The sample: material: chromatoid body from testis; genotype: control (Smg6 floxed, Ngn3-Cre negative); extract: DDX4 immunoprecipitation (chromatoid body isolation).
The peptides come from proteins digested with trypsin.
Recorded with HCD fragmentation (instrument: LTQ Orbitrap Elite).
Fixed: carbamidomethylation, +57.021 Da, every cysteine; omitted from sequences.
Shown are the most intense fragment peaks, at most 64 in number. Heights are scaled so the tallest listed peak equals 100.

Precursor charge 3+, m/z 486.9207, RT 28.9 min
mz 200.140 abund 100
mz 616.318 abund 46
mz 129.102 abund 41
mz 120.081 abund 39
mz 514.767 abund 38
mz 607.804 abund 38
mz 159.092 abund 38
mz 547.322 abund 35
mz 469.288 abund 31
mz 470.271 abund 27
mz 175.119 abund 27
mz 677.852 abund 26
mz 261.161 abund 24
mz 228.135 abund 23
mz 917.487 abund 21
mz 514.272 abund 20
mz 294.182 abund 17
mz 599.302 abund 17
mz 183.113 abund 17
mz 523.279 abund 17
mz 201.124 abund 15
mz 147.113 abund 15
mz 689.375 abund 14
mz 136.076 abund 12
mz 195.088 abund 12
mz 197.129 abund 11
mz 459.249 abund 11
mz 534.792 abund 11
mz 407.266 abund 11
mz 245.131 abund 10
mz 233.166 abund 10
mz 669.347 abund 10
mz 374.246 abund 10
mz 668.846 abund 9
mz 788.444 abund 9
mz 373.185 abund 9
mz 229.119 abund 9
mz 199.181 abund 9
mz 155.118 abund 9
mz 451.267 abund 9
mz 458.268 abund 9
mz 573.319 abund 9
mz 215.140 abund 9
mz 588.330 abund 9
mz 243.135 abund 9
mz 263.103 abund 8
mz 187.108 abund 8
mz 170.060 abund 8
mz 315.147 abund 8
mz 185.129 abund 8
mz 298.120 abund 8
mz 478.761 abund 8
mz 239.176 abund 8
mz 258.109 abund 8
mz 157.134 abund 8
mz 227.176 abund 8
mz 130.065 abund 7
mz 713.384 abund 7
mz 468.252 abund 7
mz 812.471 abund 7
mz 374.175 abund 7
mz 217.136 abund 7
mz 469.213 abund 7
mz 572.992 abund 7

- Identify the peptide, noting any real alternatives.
  NLWQEVTHYLR
Certainty: 99%
Also possible: nothing close

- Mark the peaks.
  175.119: y1, 451.267: y3, 588.330: y4, 689.375: y5, 788.444: y6, 917.487: y7, 459.249: y7²⁺, 523.279: y8²⁺, 616.318: y9²⁺, 228.135: b2, 514.272: y8-H2O²⁺, 514.767: y8-NH3²⁺, 607.804: y9-NH3²⁺, 200.140: a2, 183.113: int(VT-H2O), 201.124: int(VT), 229.119: int(EV), 258.109: int(QE), 315.147: int(WQ), 136.076: immonium Y, 159.092: immonium W

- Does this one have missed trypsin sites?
  Zero.